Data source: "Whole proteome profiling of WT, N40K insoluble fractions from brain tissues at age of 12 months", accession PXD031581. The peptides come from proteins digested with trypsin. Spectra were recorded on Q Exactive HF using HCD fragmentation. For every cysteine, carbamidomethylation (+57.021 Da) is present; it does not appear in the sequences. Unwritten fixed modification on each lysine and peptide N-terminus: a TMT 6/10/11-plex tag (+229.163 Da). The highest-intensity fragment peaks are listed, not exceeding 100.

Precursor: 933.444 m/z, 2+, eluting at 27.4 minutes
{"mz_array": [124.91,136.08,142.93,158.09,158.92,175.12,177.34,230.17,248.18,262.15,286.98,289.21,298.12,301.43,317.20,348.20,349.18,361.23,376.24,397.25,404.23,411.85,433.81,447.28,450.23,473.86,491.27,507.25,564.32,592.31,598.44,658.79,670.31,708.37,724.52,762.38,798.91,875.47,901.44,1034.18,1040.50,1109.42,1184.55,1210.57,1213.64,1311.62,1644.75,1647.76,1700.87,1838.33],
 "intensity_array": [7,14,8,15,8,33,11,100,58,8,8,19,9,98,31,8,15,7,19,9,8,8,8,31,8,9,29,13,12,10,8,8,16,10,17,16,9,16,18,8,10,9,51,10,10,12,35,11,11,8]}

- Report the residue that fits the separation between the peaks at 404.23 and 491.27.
  The residue matching the gap of 87.04 is serine (S), residue mass 87.03.

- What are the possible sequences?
  SSSTM[Oxidation]SLQEYGTSSR
Assignment confidence: confident, 99%

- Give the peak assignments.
  - cleaved tag, 230.17
- y1, 175.12
- b1, 317.20
- b3, 491.27
- a1, 289.21
- a2, 376.24
- precursor-CH4SO++, 901.44
- b6-CH4SO, 762.38
- y6, 670.31
- b7-CH4SO, 875.47
- y1-NH3, 158.09
- y3, 349.18
- immonium Y, 136.08
- y5, 507.25
- a4, 564.32
- y12-CH4SO, 1311.62
- b4, 592.31
- y9, 1040.50
- y11-CH4SO, 1210.57
- y2, 262.15
- y4, 450.23
- b2, 404.23